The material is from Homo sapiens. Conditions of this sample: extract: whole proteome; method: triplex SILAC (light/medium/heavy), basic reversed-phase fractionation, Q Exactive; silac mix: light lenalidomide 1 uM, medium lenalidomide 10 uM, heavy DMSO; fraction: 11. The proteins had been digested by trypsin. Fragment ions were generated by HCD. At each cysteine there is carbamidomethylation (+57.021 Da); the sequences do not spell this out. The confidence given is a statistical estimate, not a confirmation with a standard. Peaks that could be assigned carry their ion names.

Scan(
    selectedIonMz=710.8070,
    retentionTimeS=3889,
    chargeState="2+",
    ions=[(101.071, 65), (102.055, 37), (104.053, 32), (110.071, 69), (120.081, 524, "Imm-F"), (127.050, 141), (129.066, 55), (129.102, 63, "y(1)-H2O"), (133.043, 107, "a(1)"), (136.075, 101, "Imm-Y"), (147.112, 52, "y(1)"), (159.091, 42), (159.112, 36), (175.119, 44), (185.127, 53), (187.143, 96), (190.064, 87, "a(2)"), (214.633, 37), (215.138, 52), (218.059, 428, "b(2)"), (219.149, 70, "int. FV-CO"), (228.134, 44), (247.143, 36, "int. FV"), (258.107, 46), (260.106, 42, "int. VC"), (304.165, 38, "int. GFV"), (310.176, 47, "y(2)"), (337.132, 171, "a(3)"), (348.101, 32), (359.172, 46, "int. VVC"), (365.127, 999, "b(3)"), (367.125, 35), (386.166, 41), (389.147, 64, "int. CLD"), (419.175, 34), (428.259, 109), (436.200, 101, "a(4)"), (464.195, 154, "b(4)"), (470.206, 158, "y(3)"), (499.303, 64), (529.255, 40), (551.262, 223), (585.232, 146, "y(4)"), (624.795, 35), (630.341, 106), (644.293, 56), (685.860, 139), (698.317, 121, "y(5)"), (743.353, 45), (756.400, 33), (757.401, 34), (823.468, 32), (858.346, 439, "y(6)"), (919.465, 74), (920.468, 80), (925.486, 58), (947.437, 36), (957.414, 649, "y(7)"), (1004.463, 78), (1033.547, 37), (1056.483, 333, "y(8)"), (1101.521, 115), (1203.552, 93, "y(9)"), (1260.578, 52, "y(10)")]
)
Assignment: CGFVVCLDCYK - 0.99
Modified residues: only the fixed ones
Chemical formula: C61H93N15O18S3
Calculated mass: 1419.5985 Da
Error: +0.7 ppm
Bonds covered: 10 of 10
Protein match: Probable JmjC domain-containing histone demethylation protein 2C (JMJD1C, Q15652)
Residues: 1863-1873
Organism: Homo sapiens
Precursor neutral mass: 1419.599 Da
Order not fixed by the main ion series: none
Probably co-isolated: AGEQIYIFYGTR/2 at m/z 709.36, with b(2) 129.066, y(1) 175.119, b(3) 258.107, b(4) 386.166, y(6) 756.400, y(7) 919.465